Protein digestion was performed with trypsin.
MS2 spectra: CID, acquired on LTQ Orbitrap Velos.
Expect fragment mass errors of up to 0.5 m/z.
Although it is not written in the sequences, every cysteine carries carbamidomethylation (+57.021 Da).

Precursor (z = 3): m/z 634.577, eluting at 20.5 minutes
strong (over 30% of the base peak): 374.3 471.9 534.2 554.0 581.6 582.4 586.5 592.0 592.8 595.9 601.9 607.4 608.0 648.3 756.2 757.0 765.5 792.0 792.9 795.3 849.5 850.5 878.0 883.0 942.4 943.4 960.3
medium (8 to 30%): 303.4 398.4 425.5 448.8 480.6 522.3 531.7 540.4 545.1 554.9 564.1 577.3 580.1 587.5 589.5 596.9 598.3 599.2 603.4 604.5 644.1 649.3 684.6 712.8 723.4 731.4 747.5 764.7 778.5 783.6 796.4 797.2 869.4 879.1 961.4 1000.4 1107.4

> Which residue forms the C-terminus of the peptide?
R (arginine).

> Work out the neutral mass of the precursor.
Computed: 1900.709 Da. Method: (m/z − 1.00728) × 3.

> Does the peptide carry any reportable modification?
Yes; oxidation on M1 and oxidation on M11.

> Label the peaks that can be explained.
374.3	y4
471.9	y8++
480.6	b9++
534.2	y5
554.0	b10++
564.1	y10++
648.3	y6
649.3	y6 iso1
712.8	y12++
764.7	b13++
792.0	y14++
795.3	y7
796.4	y7 iso1
849.5	y15++
878.0	y16++
942.4	y8
960.3	b9
961.4	b9 iso1
1107.4	b10

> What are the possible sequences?
M(ox)GDASHCGQFM(ox)NCAAGR
Estimated confidence: high, 99%

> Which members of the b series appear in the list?
b9, b10 and b13.

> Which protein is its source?
Isoform A of Protein obstructor-E (obst-E, Q9VMM6-2), residues 103 to 119.

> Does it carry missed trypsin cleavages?
No, none.